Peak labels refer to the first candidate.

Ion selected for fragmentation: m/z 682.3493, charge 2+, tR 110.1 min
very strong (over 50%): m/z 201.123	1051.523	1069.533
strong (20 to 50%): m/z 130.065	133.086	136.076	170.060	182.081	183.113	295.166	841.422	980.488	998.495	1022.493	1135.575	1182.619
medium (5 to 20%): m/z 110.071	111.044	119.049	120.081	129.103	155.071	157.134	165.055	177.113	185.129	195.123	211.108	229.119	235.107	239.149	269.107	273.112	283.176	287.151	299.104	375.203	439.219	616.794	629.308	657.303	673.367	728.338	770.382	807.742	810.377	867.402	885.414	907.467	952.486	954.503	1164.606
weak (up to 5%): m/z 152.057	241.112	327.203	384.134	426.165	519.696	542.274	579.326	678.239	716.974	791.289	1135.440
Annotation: 1069.533 (b10), 1051.523 (b10-H2O), 201.123 (a2), 980.488 (b9-H2O), 182.081 (y1), 1182.619 (b11), 998.495 (b9), 136.076 (imm(Y)), 1022.493 (y9), 1135.575 (y10), 295.166 (y2), 229.119 (b2), 1164.606 (b11-H2O), 867.402 (b8-H2O), 885.414 (b8), 120.081 (imm(F)), 110.071 (imm(H)), 907.467 (y8), 810.377 (b7-H2O), 439.219 (b4-H2O), 157.134 (internal-LA-CO), 673.367 (y6), 235.107 (internal-FS), 211.108 (b2-H2O), 185.129 (internal-LA)
Putative IDs: {"EVIDFSHGLALY": 0.99}
Chemical formula: C64H94N14O19
Theoretical neutral mass: 1362.6820 Da
Error: +1.5 ppm
Matched intensity: 62%
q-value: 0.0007
From protein: Alpha/beta hydrolase domain-containing protein 17A (ABHD17A, Q96GS6)
Position in protein: 256-267
Taxon: Homo sapiens
Observed mass: 1362.684 Da
Order taken from the database: E1-V2, F5-S6, H7-G8

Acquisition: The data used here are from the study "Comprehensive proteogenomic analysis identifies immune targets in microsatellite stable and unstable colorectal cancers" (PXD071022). This sample is of Homo sapiens origin. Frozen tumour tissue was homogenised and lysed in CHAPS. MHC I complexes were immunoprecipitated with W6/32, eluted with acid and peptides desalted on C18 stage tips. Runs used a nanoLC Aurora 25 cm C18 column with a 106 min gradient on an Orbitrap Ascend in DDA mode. Sample details: material: primary tumor tissue (colon); clinical group: colorectal adenocarcinoma; extract: HLA class I peptides (W6/32 immunoprecipitation). The experiment did not involve protease digestion of the sample. Mass spectrometer: Orbitrap Ascend.